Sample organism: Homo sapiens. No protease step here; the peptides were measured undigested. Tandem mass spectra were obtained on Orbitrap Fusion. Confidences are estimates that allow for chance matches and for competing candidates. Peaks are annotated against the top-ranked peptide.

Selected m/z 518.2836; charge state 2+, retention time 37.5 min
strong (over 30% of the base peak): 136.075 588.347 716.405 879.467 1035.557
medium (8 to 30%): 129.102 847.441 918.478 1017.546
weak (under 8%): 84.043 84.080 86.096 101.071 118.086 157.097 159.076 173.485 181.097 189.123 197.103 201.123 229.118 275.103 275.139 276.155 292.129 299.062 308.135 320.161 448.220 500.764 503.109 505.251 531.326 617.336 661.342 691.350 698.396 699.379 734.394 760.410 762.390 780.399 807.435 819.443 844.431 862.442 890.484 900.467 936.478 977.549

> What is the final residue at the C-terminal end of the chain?
Valine [V].

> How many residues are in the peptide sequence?
It has 10 residues.

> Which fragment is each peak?
1035.557 precursor
879.467 y8
716.405 y7
136.075 Imm-Y
588.347 y6
918.478 b9
129.102 a2
847.441 b8
900.467 b9-H2O
699.379 y7-NH3
292.129 internal-YQ
118.086 y1
661.342 b6
760.410 b7
157.097 b2
320.161 b3
862.442 y8-NH3
189.123 y2
890.484 a9
819.443 a8
448.220 b4
84.043 Imm-Q-NH3
159.076 internal-SA
531.326 y5
101.071 Imm-Q
698.396 y7-H2O
505.251 internal-YQGR
276.155 y3

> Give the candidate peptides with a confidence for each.
GVYQGRVSAV (confidence 0.99)

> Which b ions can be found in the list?
b2, b3, b4, b6, b7, b8 and b9.